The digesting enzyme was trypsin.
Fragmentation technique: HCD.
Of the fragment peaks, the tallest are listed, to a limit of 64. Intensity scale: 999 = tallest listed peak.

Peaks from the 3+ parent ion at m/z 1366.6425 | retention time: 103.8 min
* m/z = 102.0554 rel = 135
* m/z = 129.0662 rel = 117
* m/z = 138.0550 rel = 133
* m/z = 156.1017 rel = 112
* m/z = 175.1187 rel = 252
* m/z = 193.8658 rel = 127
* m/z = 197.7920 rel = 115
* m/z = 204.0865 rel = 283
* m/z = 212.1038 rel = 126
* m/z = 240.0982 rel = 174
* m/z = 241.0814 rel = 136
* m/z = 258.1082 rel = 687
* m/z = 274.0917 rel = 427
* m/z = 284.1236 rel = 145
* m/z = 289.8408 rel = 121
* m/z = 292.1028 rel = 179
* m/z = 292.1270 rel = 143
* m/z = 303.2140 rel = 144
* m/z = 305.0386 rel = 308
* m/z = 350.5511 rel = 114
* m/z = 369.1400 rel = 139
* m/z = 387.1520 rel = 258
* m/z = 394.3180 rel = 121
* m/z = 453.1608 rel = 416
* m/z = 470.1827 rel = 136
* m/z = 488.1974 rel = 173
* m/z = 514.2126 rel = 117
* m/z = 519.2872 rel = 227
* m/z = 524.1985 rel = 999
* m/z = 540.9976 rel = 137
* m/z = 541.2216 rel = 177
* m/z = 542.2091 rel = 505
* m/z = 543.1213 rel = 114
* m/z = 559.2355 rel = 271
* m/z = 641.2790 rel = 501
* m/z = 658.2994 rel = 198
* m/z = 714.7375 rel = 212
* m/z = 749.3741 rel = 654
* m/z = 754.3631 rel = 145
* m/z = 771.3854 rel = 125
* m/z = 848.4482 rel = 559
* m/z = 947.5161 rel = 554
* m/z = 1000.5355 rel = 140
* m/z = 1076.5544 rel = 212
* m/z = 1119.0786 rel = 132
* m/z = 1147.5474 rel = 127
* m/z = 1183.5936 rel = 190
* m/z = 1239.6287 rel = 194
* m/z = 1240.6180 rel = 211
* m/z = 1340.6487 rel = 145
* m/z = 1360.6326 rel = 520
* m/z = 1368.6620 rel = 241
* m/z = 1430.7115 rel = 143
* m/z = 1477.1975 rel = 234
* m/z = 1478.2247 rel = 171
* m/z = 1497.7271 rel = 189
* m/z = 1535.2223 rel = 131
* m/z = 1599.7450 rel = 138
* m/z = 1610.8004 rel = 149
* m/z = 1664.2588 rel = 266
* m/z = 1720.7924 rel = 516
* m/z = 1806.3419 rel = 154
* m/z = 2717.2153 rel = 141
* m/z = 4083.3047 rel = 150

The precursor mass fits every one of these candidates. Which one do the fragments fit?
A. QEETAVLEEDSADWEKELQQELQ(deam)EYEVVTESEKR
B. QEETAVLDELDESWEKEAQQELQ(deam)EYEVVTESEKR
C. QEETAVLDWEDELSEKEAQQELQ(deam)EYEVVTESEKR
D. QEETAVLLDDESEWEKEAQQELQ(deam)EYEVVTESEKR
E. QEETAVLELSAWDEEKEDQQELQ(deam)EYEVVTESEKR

A.

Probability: 0.85
Fragment matches: 102.0554 = imm E, 175.1187 = y1, 240.0982 = b2-H2O, 241.0814 = b2-NH3, 258.1082 = b2, 303.2140 = y2, 369.1400 = b3-H2O, 387.1520 = b3, 470.1827 = b4-H2O, 488.1974 = b4, 519.2872 = y4, 541.2216 = b5-H2O, 542.2091 = b5-NH3, 559.2355 = b5, 641.2790 = b6-NH3, 658.2994 = b6, 749.3741 = y6, 754.3631 = b7-NH3, 771.3854 = b7, 848.4482 = y7, 947.5161 = y8, 1076.5544 = y9, 1183.5936 = y19^2, 1239.6287 = y10, 1360.6326 = precursor-H2O^3, 1368.6620 = y11, 1497.7271 = y12, 1535.2223 = y25^2, 1599.7450 = y26^2, 1610.8004 = y13, 1664.2588 = y27^2, 1720.7924 = y28^2